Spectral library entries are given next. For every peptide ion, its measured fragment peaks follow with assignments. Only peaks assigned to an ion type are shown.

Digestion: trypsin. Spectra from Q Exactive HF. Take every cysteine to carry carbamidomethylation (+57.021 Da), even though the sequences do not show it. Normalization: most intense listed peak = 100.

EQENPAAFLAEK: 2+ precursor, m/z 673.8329
[101.071] 13 immonium Q
[102.055] 23 a1
[120.081] 26 immonium F
[129.102] 100 y1-H2O
[130.087] 18 y1-NH3
[147.113] 42 y1
[240.097] 45 b2-H2O
[240.133] 17 internal-PAA
[258.107] 12 b2
[258.144] 11 y2-H2O
[347.194] 12 y3
[415.220] 13 y8-NH3(2+)
[460.281] 11 y4
[678.380] 12 y6
[846.469] 29 y8
Probability correct: 0.99

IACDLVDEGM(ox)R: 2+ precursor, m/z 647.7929
[133.043] 100 immonium C(cam)
[157.133] 77 a2
[175.120] 39 y1
[185.128] 59 b2
[315.176] 25 y3-CH4SO
[345.161] 16 b3
[347.101] 54 internal-ACD
[379.175] 25 y3
[389.150] 59 internal-CDL
[444.220] 52 y4-CH4SO
[460.184] 25 b4
[508.218] 39 y4
[559.247] 66 y5-CH4SO
[623.244] 62 y5
[658.316] 73 y6-CH4SO
[722.312] 58 y6
[771.398] 51 y7-CH4SO
[835.395] 27 y7
[886.426] 57 y8-CH4SO
[950.429] 31 y8
[1046.453] 46 y9-CH4SO
[1117.490] 29 y10-CH4SO
Probability correct: 0.99

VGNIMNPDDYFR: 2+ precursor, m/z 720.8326
[104.053] 12 immonium M
[120.081] 31 immonium F
[129.102] 24 a2
[136.076] 48 immonium Y
[157.097] 20 b2
[172.071] 15 internal-GN
[175.119] 31 y1
[200.139] 42 internal-NI-CO
[228.134] 14 internal-NI
[271.140] 91 b3
[285.157] 15 internal-GNI
[356.229] 29 a4
[384.226] 12 b4
[485.251] 46 y3
[600.276] 42 y4
[812.356] 100 y6
[909.369] 16 y7-NH3
[926.399] 56 y7
[1057.438] 78 y8
Probability correct: 0.99

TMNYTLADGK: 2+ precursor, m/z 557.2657
[84.081] 44 immonium K-NH3
[86.097] 80 immonium L/I
[87.056] 20 immonium N
[104.053] 23 immonium M
[129.102] 60 y1-H2O
[130.086] 35 y1-NH3
[136.076] 58 immonium Y
[147.113] 44 y1
[186.123] 17 y2-H2O
[187.144] 12 internal-TL-CO
[204.134] 45 y2
[205.100] 100 a2
[215.138] 15 internal-TL
[233.095] 31 b2
[250.118] 17 internal-NY-CO
[278.114] 15 internal-NY
[319.161] 28 y3
[390.198] 30 y4
[503.281] 21 y5
[604.329] 29 y6
[767.391] 13 y7
[881.431] 22 y8
Probability correct: 0.99

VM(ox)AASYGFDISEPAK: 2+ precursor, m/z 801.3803
[120.081] 10 immonium F
[129.102] 29 y1-H2O
[130.086] 7 y1-NH3
[136.075] 43 immonium Y
[141.102] 9 internal-PA-CO
[147.112] 33 y1
[169.096] 10 internal-PA
[183.112] 14 b2-CH4SO
[218.148] 10 y2
[219.078] 29 internal-M(ox)A
[247.111] 92 b2
[290.116] 10 internal-M(ox)AA
[297.193] 9 y3-H2O
[315.202] 100 y3
[318.148] 67 b3
[426.237] 15 y4-H2O
[531.273] 13 y5
[644.362] 16 y6
[906.449] 7 y8
[963.476] 33 y9
[1213.571] 27 y11
[1284.603] 11 y12
[1355.641] 16 y13
Probability correct: 0.99